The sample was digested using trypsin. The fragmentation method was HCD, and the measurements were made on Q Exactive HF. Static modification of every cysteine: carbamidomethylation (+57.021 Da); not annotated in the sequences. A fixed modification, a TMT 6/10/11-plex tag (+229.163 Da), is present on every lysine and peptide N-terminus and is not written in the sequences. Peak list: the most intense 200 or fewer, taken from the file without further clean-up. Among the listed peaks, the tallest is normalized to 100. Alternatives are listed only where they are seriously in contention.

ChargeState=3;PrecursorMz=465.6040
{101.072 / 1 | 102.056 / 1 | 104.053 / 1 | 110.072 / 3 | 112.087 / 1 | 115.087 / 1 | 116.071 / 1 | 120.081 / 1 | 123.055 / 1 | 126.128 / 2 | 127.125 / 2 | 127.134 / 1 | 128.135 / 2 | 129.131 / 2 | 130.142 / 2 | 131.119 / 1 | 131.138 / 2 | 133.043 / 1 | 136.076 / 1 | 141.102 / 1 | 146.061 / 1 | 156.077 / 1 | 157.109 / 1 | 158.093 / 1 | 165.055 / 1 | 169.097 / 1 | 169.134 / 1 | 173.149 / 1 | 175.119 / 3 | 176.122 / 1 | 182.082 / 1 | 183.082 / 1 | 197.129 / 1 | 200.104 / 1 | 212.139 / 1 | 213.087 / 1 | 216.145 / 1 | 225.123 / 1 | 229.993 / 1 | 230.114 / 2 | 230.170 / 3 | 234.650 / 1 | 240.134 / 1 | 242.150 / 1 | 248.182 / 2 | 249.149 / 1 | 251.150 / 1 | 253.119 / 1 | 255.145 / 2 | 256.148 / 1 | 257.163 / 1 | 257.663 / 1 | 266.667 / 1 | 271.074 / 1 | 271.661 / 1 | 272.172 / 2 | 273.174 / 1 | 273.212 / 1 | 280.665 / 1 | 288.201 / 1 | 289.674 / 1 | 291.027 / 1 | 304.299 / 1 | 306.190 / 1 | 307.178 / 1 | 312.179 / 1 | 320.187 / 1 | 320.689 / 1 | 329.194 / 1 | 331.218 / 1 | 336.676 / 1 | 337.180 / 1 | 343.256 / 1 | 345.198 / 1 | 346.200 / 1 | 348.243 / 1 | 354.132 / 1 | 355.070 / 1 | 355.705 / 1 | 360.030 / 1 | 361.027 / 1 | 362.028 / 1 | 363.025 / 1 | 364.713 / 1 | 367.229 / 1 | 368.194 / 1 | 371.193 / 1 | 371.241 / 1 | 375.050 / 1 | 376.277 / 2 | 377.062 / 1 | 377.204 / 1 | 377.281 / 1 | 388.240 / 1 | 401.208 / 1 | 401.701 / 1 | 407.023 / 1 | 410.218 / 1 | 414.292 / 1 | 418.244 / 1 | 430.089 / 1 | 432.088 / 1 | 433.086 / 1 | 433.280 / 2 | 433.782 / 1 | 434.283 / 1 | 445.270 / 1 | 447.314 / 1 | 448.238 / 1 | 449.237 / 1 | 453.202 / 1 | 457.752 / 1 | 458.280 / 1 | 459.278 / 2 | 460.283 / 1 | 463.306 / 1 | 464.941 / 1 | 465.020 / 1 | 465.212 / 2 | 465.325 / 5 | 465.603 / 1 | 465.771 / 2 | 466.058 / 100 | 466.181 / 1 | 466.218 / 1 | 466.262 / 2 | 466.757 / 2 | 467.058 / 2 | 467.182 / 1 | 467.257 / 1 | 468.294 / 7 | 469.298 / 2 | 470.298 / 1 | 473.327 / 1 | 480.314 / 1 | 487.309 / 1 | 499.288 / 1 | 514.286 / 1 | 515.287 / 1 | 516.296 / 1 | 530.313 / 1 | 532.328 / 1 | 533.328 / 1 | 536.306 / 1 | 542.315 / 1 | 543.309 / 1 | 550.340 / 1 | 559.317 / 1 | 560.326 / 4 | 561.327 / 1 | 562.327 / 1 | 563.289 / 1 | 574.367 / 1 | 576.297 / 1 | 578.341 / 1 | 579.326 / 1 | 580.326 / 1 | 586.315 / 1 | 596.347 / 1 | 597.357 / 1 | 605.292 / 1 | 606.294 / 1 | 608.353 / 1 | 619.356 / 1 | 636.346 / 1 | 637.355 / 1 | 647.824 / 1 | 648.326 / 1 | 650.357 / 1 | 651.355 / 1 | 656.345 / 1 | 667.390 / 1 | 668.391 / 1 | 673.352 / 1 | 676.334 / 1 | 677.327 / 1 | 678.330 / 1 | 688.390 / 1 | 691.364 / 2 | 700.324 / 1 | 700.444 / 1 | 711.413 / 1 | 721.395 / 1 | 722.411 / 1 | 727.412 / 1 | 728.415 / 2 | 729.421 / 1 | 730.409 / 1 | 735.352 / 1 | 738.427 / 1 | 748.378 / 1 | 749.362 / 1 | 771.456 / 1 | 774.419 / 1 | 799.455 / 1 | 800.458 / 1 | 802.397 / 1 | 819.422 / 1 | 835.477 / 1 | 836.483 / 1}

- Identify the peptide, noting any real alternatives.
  {"TQTPAAQPVPR": "99%"}

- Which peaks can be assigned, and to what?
  y(1) = 175.119; y(2) = 272.172; y(3) = 371.241; y(4) = 468.294; y(4)^2+ = 234.650; y(5) = 596.347; y(6) = 667.390; y(7) = 738.427; y(8) = 835.477; y(8)^2+ = 418.244; b(1) = 331.218; b(2) = 459.278; b(3) = 560.326; b(5) = 728.415; b(6) = 799.455; y(1)-H2O = 157.109; y(1)-NH3 = 158.093; y(2)-NH3 = 255.145; y(5)-NH3 = 579.326; y(6)-NH3 = 650.357; y(7)-NH3 = 721.395; b(3)-H2O = 542.315; a(3) = 532.328; a(6) = 771.456; parent^3+ = 465.603; int(PAA) = 240.134; int(PAAQ) = 368.194; imm(Q) = 101.072; imm(R-NH3) = 112.087; intact tag = 230.170; reporter ion = 126.128; reporter ion = 127.125; reporter ion = 127.134; reporter ion = 128.135; reporter ion = 129.131; reporter ion = 130.142; reporter ion = 131.138; y(1) M+1 = 176.122; y(2)-NH3 M+1 = 256.148; y(2) M+1 = 273.174; b(2) M+1 = 460.283; y(4) M+1 = 469.298; y(4) M+2 = 470.298; a(3) M+1 = 533.328; b(3) M+1 = 561.327; y(5)-NH3 M+1 = 580.326; y(6)-NH3 M+1 = 651.355; y(6) M+1 = 668.391; b(5) M+1 = 729.421; b(6) M+1 = 800.458; y(8) M+1 = 836.483

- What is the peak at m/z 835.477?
  mz=835.477; ion=y(8); description=the last 8 residues (PAAQPVPR), charge 1+

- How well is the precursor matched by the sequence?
  Calc. m/z 465.6033, error +1.5 ppm.